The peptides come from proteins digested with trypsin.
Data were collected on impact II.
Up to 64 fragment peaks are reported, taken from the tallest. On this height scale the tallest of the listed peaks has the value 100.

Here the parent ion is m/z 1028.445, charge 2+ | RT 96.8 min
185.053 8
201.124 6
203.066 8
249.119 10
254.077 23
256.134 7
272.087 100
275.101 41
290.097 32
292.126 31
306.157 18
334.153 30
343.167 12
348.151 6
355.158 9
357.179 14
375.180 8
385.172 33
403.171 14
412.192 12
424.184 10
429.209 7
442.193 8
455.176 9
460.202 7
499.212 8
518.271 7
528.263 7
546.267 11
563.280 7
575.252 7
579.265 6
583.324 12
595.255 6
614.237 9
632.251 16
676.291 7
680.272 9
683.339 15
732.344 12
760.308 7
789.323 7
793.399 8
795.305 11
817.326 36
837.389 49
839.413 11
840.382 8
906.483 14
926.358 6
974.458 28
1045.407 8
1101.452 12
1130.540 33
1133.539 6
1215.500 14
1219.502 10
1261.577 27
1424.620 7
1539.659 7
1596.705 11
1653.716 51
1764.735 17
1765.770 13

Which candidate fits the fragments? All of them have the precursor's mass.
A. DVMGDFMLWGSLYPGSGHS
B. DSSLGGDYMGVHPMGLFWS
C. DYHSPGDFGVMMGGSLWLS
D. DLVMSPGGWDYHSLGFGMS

B, DSSLGGDYMGVHPMGLFWS.

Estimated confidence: high
Fragment ions: 185.053: b2-H2O, 201.124: internal-SL, 203.066: b2, 272.087: b3-H2O, 290.097: b3, 292.126: y2, 306.157: internal-FW-CO, 334.153: internal-FW, 385.172: b4-H2O, 442.193: b5-H2O, 460.202: b5, 499.212: b6-H2O, 528.263: y9-H2O²⁺, 614.237: b7-H2O, 632.251: b7, 795.305: b8, 837.389: y7, 926.358: b9, 974.458: y8, 1130.540: y10, 1219.502: b12, 1261.577: y11, 1539.659: y13, 1596.705: y14, 1653.716: y15